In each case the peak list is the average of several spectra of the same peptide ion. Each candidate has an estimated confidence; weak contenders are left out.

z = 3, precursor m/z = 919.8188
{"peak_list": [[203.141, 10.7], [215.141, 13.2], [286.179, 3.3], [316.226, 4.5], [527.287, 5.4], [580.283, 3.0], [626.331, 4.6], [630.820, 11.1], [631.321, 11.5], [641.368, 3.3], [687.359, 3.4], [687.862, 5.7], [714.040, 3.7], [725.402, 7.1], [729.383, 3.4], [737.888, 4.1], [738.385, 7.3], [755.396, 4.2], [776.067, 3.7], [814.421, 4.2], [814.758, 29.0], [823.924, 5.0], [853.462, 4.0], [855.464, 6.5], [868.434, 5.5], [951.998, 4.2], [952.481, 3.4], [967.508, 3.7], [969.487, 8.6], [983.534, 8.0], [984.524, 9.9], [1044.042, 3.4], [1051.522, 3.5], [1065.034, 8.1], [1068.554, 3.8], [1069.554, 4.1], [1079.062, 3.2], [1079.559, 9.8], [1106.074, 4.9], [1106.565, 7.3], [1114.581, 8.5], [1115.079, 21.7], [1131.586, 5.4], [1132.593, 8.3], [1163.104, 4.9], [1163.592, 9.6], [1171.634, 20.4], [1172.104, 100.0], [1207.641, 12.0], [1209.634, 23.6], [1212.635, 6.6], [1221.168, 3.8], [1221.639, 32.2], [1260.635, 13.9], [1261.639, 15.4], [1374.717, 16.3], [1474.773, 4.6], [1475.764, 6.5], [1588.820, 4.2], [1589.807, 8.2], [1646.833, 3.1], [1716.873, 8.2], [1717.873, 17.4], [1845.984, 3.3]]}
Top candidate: TLAEGQRVEFEITN[+0.9840]GAKGPSAANVIAL (prob. 95%); or TLAEGQRVEFEITNGAKGPSAAN[+0.9840]VIAL (prob. 5%)
Modifications: deamidation on N14
Formula: C120H197N33O41
Matched intensity: 64%
Protein: Cold shock-like protein CspE (cspE, P0A972)
Location: 43-69
Taxon: Escherichia coli
Residues whose order the peaks leave open: T1-L2, E4-V8, P19-S20, A26-L27
Matched peaks, assuming the first:
| m/z | ion |
|---|---|
| 203.141 | y2 |
| 215.141 | b2 |
| 286.179 | b3 |
| 316.226 | y3 |
| 630.820 | b11(2+) |
| 631.321 | b11(2+)+i |
| 687.359 | b12(2+) |
| 687.862 | b12(2+)+i |
| 729.383 | b13-NH3(2+) |
| 737.888 | b13(2+) |
| 738.385 | b7-H2O |
| 823.924 | b15(2+) |
| 855.464 | b8 |
| 951.998 | b18(2+) |
| 967.508 | b9-NH3 |
| 984.524 | b9 |
| 1044.042 | b20(2+) |
| 1079.559 | b21(2+) |
| 1106.074 | b22-H2O(2+) |
| 1106.565 | b22-NH3(2+) |
| 1114.581 | b10-NH3 |
| 1115.079 | b22(2+) |
| 1131.586 | b10 |
| 1163.104 | b23-H2O(2+) |
| 1163.592 | b23-NH3(2+) |
| 1172.104 | b23(2+) |
| 1212.635 | b24-H2O(2+) |
| 1221.639 | b24(2+) |
| 1260.635 | b11 |
| 1261.639 | b11+i |
| 1474.773 | b13 |
| 1475.764 | b13+i |
| 1589.807 | b14 |
| 1646.833 | b15 |
| 1717.873 | b16 |
| 1845.984 | b17 |

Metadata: The sample analysed here came from Escherichia coli. Fragment ions were generated by HCD.